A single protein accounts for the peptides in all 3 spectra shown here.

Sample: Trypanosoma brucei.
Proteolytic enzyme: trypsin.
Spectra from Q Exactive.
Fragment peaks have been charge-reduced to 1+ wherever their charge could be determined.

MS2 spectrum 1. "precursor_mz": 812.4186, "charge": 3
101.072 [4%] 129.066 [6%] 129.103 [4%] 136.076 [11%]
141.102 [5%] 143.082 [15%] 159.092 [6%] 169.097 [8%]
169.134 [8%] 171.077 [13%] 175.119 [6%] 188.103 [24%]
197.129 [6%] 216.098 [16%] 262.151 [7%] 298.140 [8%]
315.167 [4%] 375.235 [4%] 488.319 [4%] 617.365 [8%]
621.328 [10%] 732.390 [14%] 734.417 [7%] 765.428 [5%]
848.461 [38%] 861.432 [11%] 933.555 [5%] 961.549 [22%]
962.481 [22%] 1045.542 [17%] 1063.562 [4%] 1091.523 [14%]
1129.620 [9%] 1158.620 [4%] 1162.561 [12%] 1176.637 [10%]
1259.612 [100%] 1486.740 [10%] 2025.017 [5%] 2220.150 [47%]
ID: NTPVSLSHINIPAETEDELISR (confidence 99%)
Ions assigned: 1259.612 -> y11, 2220.150 -> y20, 188.103 -> a2, 962.481 -> y8, 1045.542 -> b10-H2O, 216.098 -> b2, 732.390 -> y6, 1091.523 -> y9, 1162.561 -> y10, 861.432 -> y7, 1486.740 -> y13, 1176.637 -> b11, 169.097 -> int PA, 617.365 -> y5, 169.134 -> int PV-CO, 298.140 -> int PAE, 262.151 -> y2, 197.129 -> int PV, 175.119 -> y1, 141.102 -> int PA-CO, 1158.620 -> b11-H2O, 375.235 -> y3, 1063.562 -> b10, 488.319 -> y4

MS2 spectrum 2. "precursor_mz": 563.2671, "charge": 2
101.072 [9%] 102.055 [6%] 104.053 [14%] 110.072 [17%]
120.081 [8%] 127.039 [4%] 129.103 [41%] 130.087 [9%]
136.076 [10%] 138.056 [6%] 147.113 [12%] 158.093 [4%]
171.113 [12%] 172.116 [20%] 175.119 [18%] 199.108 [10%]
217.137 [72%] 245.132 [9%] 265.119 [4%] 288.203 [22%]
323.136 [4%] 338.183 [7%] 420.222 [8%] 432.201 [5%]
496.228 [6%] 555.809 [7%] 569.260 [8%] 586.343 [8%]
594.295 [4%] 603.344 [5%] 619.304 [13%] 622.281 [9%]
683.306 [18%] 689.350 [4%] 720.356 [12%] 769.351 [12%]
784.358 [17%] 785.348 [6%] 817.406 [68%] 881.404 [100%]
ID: MLPTNSTSM[Oxidation]K (confidence 99%)
Ions assigned: 881.404 -> y8, 217.137 -> a2, 817.406 -> y8-CH4SO, 129.103 -> y1-H2O, 683.306 -> y6, 784.358 -> y7, 104.053 -> Imm-M, 619.304 -> y6-CH4SO, 720.356 -> y7-CH4SO, 147.113 -> y1, 171.113 -> int PT-CO, 199.108 -> int PT, 130.087 -> y1-NH3, 245.132 -> b2, 569.260 -> y5, 432.201 -> y8-H2O++

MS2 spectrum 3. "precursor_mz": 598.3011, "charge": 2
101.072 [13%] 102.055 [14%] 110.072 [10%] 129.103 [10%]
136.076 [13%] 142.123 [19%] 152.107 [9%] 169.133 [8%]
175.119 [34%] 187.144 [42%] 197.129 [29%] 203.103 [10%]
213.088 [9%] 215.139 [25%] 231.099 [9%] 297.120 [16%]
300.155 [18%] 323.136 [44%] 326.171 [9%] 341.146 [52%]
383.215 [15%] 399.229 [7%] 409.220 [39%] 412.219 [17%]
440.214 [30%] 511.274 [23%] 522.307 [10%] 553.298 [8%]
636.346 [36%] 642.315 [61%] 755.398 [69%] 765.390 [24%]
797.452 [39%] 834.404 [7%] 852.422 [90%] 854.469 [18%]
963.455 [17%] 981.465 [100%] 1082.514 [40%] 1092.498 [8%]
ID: LTESENISFR (confidence 99%)
Ions assigned: 981.465 -> y8, 852.422 -> y7, 187.144 -> a2, 1082.514 -> y9, 409.220 -> y3, 636.346 -> y5, 175.119 -> y1, 197.129 -> b2-H2O, 215.139 -> b2, 765.390 -> y6, 963.455 -> y8-H2O, 102.055 -> Imm-E, 203.103 -> int TE-CO, 522.307 -> y4, 326.171 -> b3-H2O, 231.099 -> int TE, 213.088 -> int TE-H2O, 834.404 -> y7-H2O

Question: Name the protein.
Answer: Protein kinase, putative (Tb10.70.4100, Q38BR3).

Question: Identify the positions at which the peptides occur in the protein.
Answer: MLPTNSTSMK (113-122), NTPVSLSHINIPAETEDELISR (599-620), LTESENISFR (621-630).

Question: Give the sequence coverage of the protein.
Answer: 5% of the sequence (42 out of 891 residues).